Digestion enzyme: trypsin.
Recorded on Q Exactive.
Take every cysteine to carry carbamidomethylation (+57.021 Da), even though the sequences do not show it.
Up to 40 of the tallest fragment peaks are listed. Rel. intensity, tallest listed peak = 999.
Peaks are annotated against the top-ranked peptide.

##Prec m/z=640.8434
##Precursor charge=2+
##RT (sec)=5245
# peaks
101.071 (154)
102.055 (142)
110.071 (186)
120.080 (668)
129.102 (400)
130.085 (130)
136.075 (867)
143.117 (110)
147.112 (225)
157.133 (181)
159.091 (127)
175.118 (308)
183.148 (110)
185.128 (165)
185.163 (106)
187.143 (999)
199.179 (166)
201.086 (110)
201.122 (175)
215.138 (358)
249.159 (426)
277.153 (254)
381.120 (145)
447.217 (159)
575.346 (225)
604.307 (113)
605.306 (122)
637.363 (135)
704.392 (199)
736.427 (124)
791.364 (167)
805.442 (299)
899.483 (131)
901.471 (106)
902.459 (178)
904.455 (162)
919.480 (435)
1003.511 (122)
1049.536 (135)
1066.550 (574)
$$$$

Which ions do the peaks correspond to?
175.118 y(1) +R
575.346 y(5)
704.392 y(6) +E
805.442 y(7) +T
919.480 y(8) +N
1066.550 y(9) +F
215.138 b(2) +TL
901.471 y(8)-H2O
902.459 y(8)-NH3
187.143 a(2)
201.122 internal SI
102.055 E immonium
120.080 F immonium

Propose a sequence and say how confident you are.
TLFNTESSILR
Certainty: 0.99

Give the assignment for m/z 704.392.
The ion observed at m/z 704.392 is y(6). It represents the last 6 residues (ESSILR), charge 1+.

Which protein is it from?
CTP synthase (MEDL_62111, A0A8S3V6Z6), residues 1157 to 1167 (not unique: other genes encoding it, 1).

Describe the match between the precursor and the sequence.
The deviation from the calculated m/z of 640.8459 is -3.9 ppm.